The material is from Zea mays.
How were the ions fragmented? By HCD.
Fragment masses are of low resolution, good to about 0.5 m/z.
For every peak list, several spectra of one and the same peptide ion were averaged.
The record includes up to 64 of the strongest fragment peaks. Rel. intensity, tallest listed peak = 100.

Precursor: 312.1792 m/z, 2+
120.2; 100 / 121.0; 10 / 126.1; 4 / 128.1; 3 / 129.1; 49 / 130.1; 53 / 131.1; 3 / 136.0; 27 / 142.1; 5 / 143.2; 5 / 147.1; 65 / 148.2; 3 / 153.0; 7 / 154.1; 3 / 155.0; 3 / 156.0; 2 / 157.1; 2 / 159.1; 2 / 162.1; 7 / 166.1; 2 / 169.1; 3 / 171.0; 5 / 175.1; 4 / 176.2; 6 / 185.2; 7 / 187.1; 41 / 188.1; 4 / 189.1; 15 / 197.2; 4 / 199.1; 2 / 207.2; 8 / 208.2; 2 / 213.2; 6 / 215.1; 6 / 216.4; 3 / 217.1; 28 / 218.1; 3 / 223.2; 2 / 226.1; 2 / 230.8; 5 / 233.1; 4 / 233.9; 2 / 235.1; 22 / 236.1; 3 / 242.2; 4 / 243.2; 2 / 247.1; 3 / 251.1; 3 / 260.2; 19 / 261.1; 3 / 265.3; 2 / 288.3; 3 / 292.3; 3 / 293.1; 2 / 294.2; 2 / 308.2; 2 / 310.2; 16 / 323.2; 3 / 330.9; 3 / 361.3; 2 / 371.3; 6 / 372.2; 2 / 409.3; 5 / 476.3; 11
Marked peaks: 147.1 -> y1, 129.1 -> b2, 226.1 -> b3, 323.2 -> b4
Rank 1: GAPPPGK
Assignment confidence: likely